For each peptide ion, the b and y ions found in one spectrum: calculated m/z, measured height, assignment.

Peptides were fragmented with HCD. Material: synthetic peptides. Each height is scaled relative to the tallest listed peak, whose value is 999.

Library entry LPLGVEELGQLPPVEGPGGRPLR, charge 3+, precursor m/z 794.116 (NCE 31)
175.119: 96 = y1
211.144: 585 = b2
324.228: 132 = b3
381.250: 161 = b4
385.256: 63 = y3
405.241: 196 = y8^2+
469.762: 30 = y9^2+
480.318: 167 = b5
567.823: 106 = y11^2+
609.361: 93 = b6
616.349: 935 = y12^2+
672.891: 298 = y13^2+
736.920: 167 = y14^2+
738.403: 178 = b7
752.453: 17 = y7
765.431: 999 = y15^2+
809.474: 100 = y8
821.973: 432 = y16^2+
851.487: 82 = b8
886.494: 396 = y17^2+
908.509: 21 = b9
951.016: 825 = y18^2+
1000.550: 181 = y19^2+
1029.061: 871 = y20^2+
1036.567: 96 = b10
1037.585: 69 = y10
1085.603: 574 = y21^2+
1134.129: 149 = y22^2+
1134.638: 229 = y11
1149.651: 55 = b11
1231.691: 54 = y12

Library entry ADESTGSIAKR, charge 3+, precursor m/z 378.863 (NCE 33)
175.119: 473 = y1
187.071: 276 = b2
244.171: 33 = y4^2+
287.687: 90 = y5^2+
303.214: 131 = y2
316.114: 16 = b3
316.198: 225 = y6^2+
366.722: 221 = y7^2+
374.251: 519 = y3
410.238: 144 = y8^2+
474.759: 27 = y9^2+
487.335: 287 = y4
532.273: 19 = y10^2+
574.367: 355 = y5
631.389: 999 = y6
732.436: 402 = y7
819.468: 352 = y8

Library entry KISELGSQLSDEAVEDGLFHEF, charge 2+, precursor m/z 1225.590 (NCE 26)
242.186: 78 = b2
329.218: 85 = b3
432.188: 999 = y3
458.261: 224 = b4
571.345: 449 = b5
579.256: 421 = y4
628.366: 156 = b6
692.340: 48 = y5
715.398: 187 = b7
749.362: 831 = y6
843.457: 280 = b8
864.389: 268 = y7
879.923: 49 = b17^2+
956.541: 377 = b9
993.431: 368 = y8
1043.573: 97 = b10
1078.529: 140 = b20^2+
1092.500: 167 = y9
1143.050: 147 = b21^2+
1158.600: 226 = b11
1163.537: 131 = y10
1287.643: 73 = b12
1292.579: 131 = y11
1407.606: 56 = y12
1494.638: 49 = y13

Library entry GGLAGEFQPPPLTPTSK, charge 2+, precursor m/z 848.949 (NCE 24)
147.113: 9 = y1
228.134: 25 = b3
234.145: 4 = y2
299.171: 29 = b4
356.193: 19 = b5
432.245: 175 = y4
469.271: 7 = y9^2+
485.235: 93 = b6
533.293: 46 = y5
533.301: 46 = y10^2+
632.304: 104 = b7
699.867: 13 = y13^2+
735.385: 15 = y14^2+
760.362: 391 = b8
791.927: 8 = y15^2+
840.483: 120 = y8
857.415: 42 = b9
937.535: 999 = y9
954.468: 9 = b10
1065.594: 83 = y10
1164.605: 25 = b12
1212.662: 103 = y11
1265.652: 73 = b13
1341.705: 13 = y12
1398.726: 34 = y13
1550.785: 3 = b16

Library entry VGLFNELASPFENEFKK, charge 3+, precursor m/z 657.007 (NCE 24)
147.113: 37 = y1
157.097: 127 = b2
270.181: 243 = b3
275.208: 22 = y2
333.184: 44 = y5^2+
417.250: 55 = b4
422.276: 18 = y3
471.240: 14 = y7^2+
519.766: 372 = y8^2+
531.293: 17 = b5
551.319: 16 = y4
563.282: 218 = y9^2+
598.801: 197 = y10^2+
655.343: 324 = y11^2+
660.335: 48 = b6
665.362: 52 = y5
719.864: 205 = y12^2+
773.419: 44 = b7
776.886: 767 = y13^2+
794.404: 66 = y6
844.456: 56 = b8
850.420: 979 = y14^2+
906.962: 277 = y15^2+
931.488: 25 = b9
935.473: 999 = y16^2+
941.473: 43 = y7
1038.526: 187 = y8
1125.557: 124 = y9
1196.595: 91 = y10
1309.679: 22 = y11

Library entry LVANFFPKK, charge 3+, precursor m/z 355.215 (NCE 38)
147.113: 261 = y1
186.634: 10 = y3^2+
213.160: 188 = b2
275.208: 405 = y2
284.197: 44 = b3
372.261: 999 = y3
398.240: 27 = b4
519.329: 204 = y4
545.308: 10 = b5
666.397: 74 = y5
780.440: 39 = y6
851.477: 27 = y7

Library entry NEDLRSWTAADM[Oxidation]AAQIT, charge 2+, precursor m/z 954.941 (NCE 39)
120.066: 249 = y1
233.150: 147 = y2
244.093: 432 = b2
359.120: 296 = b3
472.204: 82 = b4
501.736: 102 = b8^2+
537.254: 120 = b9^2+
572.773: 59 = b10^2+
628.305: 344 = b5
630.286: 158 = b11^2+
715.337: 192 = b6
1002.464: 301 = b8
1073.501: 407 = b9
1144.538: 308 = b10
1259.565: 999 = b11
1406.600: 26 = b12
1548.675: 24 = b14

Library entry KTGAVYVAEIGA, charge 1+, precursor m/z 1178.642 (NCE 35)
147.076: 23 = y2
230.150: 79 = b2
260.160: 46 = y3
287.171: 41 = b3
358.208: 259 = b4
389.203: 29 = y4
457.277: 944 = b5
460.240: 29 = y5
620.340: 999 = b6
719.409: 963 = b7
790.446: 621 = b8
919.488: 977 = b9
1032.572: 527 = b10
1089.594: 81 = b11

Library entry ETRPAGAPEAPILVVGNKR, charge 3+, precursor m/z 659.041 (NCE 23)
175.119: 140 = y1
231.098: 94 = b2
336.711: 115 = y6^2+
393.253: 162 = y7^2+
455.225: 151 = b9^2+
474.278: 344 = y4
490.743: 489 = b10^2+
498.322: 999 = y9^2+
533.840: 295 = y10^2+
539.270: 467 = b11^2+
573.347: 333 = y5
595.812: 307 = b12^2+
652.354: 688 = b13^2+
672.415: 561 = y6
683.347: 216 = b7
701.888: 246 = b14^2+
785.499: 329 = y7
909.442: 166 = b9
980.480: 629 = b10
995.636: 287 = y9

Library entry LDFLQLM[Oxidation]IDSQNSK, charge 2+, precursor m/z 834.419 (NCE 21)
147.113: 88 = y1
229.118: 45 = b2
234.145: 152 = y2
348.188: 253 = y3
376.187: 625 = b3
476.246: 111 = y4
489.271: 383 = b4
563.278: 376 = y5
590.287: 168 = y10^2+
617.329: 558 = b5
646.829: 290 = y11^2+
678.305: 651 = y6
720.364: 641 = y12^2+
730.413: 445 = b6
777.877: 58 = y13^2+
791.389: 566 = y7
877.449: 390 = b7
938.425: 926 = y8
990.533: 321 = b8
1051.509: 999 = y9
1105.560: 219 = b9
1179.567: 680 = y10
1192.592: 45 = b10
1292.651: 124 = y11
1320.650: 80 = b11
1434.693: 60 = b12
1521.725: 42 = b13

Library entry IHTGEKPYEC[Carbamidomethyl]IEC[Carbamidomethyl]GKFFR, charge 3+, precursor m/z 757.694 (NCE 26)
175.119: 69 = y1
251.150: 432 = b2
352.198: 75 = b3
469.256: 52 = y3
608.277: 39 = b10^2+
608.784: 69 = y9^2+
654.372: 31 = y5
729.340: 46 = b12^2+
803.363: 140 = y12^2+
814.403: 93 = y6
867.411: 94 = y13^2+
931.932: 60 = y14^2+
943.445: 121 = y7
960.443: 287 = y15^2+
1010.966: 999 = y16^2+
1056.530: 36 = y8

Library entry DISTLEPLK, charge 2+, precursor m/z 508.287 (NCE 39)
147.113: 272 = y1
229.118: 159 = b2
260.197: 167 = y2
316.150: 7 = b3
357.250: 999 = y3
486.292: 72 = y4
599.376: 70 = y5
700.424: 55 = y6
787.456: 290 = y7

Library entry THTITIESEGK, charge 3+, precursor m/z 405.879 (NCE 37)
147.113: 533 = y1
167.092: 79 = y3^2+
204.134: 758 = y2
239.114: 999 = b2
277.650: 14 = b5^2+
333.177: 118 = y3
334.192: 19 = b6^2+
340.162: 476 = b3
420.209: 367 = y4
453.246: 122 = b4
549.251: 296 = y5
554.293: 78 = b5
662.336: 42 = y6

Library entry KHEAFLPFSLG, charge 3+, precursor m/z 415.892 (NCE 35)
189.123: 507 = y2
233.624: 15 = b4^2+
266.161: 144 = b2
276.155: 23 = y3
307.158: 78 = b5^2+
363.700: 310 = b6^2+
395.204: 66 = b3
412.227: 586 = b7^2+
466.241: 79 = b4
485.761: 86 = b8^2+
520.277: 85 = y5
529.277: 37 = b9^2+
613.309: 223 = b5
726.393: 999 = b6
823.446: 21 = b7
970.515: 104 = b8
1057.547: 21 = b9